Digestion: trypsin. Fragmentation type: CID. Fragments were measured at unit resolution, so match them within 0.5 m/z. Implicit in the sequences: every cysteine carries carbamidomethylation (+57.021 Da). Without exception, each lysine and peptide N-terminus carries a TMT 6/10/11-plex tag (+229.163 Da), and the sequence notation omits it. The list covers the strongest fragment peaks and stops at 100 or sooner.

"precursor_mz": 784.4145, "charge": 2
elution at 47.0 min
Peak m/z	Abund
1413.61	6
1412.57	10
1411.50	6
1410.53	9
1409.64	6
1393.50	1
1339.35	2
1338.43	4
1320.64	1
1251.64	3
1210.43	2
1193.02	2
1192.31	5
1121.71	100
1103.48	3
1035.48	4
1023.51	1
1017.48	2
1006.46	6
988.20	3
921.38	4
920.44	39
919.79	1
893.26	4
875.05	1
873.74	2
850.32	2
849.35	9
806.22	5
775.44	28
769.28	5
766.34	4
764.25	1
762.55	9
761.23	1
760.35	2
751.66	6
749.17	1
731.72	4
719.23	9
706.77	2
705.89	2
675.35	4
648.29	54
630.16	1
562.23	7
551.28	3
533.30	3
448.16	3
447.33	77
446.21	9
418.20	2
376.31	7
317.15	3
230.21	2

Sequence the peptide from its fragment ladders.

A neutral mass of 1566.814 Da follows from the precursor at m/z 784.4145 with charge 2+.

y ladder as read from the C-terminus, with water plus a proton (19.018) as the base:
y1 376.31: +357.29 = K(+229.16)
y2 447.33: +71.02 = A
y3 562.23: +114.90 = D
y4 675.35: +113.12 = L/I
y5 762.55: +87.20 = S
y6 849.35: +86.80 = S
y7 920.44: +71.09 = A
y8 1035.48: +115.04 = D
y10 1251.64: +216.16 = tentatively D + T, or E + S, order unknown
Delta mass, final y ion to intact peptide (MH+): 316.18 = S with the terminal +229.16

In the b series, reading runs from the N-terminus and begins at a proton (1.007):
b1 317.15: +316.14 = S with the terminal +229.16
b2 446.21: +129.06 = E
b3 533.30: +87.09 = S
b4 648.29: +114.99 = D
b5 719.23: +70.94 = A
b6 806.22: +86.99 = S
b7 893.26: +87.04 = S
b8 1006.46: +113.20 = L/I
b9 1121.71: +115.25 = D
b10 1192.31: +70.60 = A
From the last b ion to the whole peptide (MH+, less water): 357.50 = K(+229.16)

Matched peptide: SESDASSLDAK. Calculated mass: 1566.814 Da. Telling L from I takes more than these masses.

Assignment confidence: 99%
Ion assignments: [(376.31, "y1"), (447.33, "y2"), (562.23, "y3"), (675.35, "y4"), (762.55, "y5"), (849.35, "y6"), (920.44, "y7"), (1035.48, "y8"), (1251.64, "y10"), (317.15, "b1"), (446.21, "b2"), (533.30, "b3"), (648.29, "b4"), (719.23, "b5"), (806.22, "b6"), (893.26, "b7"), (1006.46, "b8"), (1121.71, "b9"), (1192.31, "b10"), (1017.48, "y8-H2O"), (1103.48, "b9-H2O"), (418.20, "a2"), (775.44, "precursor-H2O^2+"), (448.16, "y2 13C"), (850.32, "y6 13C"), (921.38, "y7 13C")]